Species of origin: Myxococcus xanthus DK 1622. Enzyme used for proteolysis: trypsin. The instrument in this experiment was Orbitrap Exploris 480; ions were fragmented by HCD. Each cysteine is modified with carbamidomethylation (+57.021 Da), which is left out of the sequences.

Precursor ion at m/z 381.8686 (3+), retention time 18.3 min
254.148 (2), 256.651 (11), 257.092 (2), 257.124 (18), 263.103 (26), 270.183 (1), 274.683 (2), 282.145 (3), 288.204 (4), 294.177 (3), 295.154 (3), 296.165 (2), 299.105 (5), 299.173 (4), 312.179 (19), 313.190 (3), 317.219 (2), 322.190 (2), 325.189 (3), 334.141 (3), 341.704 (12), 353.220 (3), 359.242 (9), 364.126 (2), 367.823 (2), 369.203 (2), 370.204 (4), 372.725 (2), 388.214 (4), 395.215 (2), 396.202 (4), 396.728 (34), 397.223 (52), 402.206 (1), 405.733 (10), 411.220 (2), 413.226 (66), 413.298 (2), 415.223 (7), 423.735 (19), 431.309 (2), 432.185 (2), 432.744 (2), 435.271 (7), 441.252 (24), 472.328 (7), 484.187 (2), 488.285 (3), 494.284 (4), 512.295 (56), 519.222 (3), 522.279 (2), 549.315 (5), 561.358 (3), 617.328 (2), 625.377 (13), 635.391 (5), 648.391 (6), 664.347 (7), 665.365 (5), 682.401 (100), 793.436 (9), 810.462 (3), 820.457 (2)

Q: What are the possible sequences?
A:
1) DFAQGLVTHR - 0.99

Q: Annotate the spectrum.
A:
m/z 312.179: y2
m/z 413.226: y3
m/z 512.295: y4
m/z 256.651: y4^2
m/z 625.377: y5
m/z 313.190: y5^2
m/z 682.401: y6
m/z 341.704: y6^2
m/z 810.462: y7
m/z 405.733: y7^2
m/z 441.252: y8^2
m/z 263.103: b2
m/z 334.141: b3
m/z 519.222: b5
m/z 295.154: y2-NH3
m/z 395.215: y3-H2O
m/z 396.202: y3-NH3
m/z 494.284: y4-H2O
m/z 793.436: y7-NH3
m/z 396.728: y7-H2O^2
m/z 397.223: y7-NH3^2
m/z 257.124: internal AQG
m/z 270.183: internal GLV
m/z 299.173: internal QGL

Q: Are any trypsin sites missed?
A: No site was missed.

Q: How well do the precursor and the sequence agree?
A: The m/z should be 381.8684 in theory, so the error is +0.6 ppm.

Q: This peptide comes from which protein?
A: Indole-3-glycerol phosphate synthase (trpC, Q1CZH5), residues 34 to 43.

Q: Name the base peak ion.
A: The peak at m/z 682.401 comes from y6, that is, the last 6 residues (GLVTHR), charge 1+.